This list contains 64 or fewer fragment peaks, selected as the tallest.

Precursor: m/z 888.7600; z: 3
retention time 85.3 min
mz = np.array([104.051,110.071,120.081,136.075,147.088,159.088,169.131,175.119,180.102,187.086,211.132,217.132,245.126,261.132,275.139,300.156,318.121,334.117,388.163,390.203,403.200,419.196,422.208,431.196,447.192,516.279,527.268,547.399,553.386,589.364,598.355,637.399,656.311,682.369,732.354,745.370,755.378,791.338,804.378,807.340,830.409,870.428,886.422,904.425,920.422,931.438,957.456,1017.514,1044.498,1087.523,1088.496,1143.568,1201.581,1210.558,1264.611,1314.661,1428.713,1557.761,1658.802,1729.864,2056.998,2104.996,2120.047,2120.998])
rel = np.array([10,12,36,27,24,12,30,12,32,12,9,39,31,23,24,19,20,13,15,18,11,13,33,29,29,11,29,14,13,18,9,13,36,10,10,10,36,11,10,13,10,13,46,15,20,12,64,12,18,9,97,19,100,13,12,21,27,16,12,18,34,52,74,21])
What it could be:
- IM[Oxidation]GELPFMATENIIMAMVEHGASR (prob. 50%)
- IMGELPFM[Oxidation]ATENIIMAMVEHGASR (prob. 45%)
The site of the modification is ambiguous.
Peak assignments (top candidate): y1 +R 175.12; y4 +GAS 390.20; y5 +H 527.27; y6 +E 656.31; y7 +V 755.38; y8 +M 886.42; y9 +A 957.46; y10 +M 1088.50; y11 +I 1201.58; y12 +I 1314.66; y13 +N 1428.71; y14 +E 1557.76; y15 +T 1658.80; y19 2105.00; b4 447.19; y2-NH3 245.13; y19-NH3^2 1044.50; b19-NH3 2121.00; a4 419.20; int GEL 300.16; int AMVE 431.20; immonium M 104.05; immonium H 110.07; immonium F 120.08

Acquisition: Cleavage enzyme: trypsin.